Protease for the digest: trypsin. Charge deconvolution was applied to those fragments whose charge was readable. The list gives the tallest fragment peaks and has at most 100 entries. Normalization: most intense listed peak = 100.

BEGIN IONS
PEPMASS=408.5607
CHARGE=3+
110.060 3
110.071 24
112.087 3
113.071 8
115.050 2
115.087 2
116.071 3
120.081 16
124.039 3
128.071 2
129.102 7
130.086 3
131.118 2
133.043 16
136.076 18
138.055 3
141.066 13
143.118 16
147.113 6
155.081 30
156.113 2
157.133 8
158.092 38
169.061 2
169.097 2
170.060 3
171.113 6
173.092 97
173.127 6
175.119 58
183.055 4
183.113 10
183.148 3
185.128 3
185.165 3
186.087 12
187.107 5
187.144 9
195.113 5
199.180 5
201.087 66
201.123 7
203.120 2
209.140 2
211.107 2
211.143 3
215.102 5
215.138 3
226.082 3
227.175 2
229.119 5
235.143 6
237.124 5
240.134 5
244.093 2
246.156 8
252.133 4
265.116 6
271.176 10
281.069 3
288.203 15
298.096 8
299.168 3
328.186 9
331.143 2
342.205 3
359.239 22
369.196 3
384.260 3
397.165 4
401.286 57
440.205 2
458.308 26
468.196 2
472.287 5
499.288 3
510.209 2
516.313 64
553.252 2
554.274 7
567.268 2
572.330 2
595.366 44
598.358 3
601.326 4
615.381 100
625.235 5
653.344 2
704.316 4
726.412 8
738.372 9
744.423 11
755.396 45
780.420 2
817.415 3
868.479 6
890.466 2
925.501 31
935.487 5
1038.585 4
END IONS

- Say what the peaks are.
  175.119 → y1 +R
246.156 → y2 +A
359.239 → y3 +L
458.308 → y4 +V
595.366 → y5 +H
755.396 → y6 +C[+57.0215]
868.479 → y7 +L
925.501 → y8 +G
1038.585 → y9 +L
186.087 → b2 +NA
299.168 → b3 +L
738.372 → y6-NH3
169.061 → b2-NH3
158.092 → a2
271.176 → a3
331.143 → int(GLC[+57.0215])
397.165 → int(C[+57.0215]HV)
110.071 → immonium H
112.087 → immonium R-NH3
133.043 → immonium C(cam)

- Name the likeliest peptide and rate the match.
  NALGLC[+57.0215]HVLAR 0.99

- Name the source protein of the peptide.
  Tyrosine-protein kinase (LOC118272417, A0A9R0F7P8, Spodoptera frugiperda), residues 225 to 235; number of other genes with the same peptide: 2.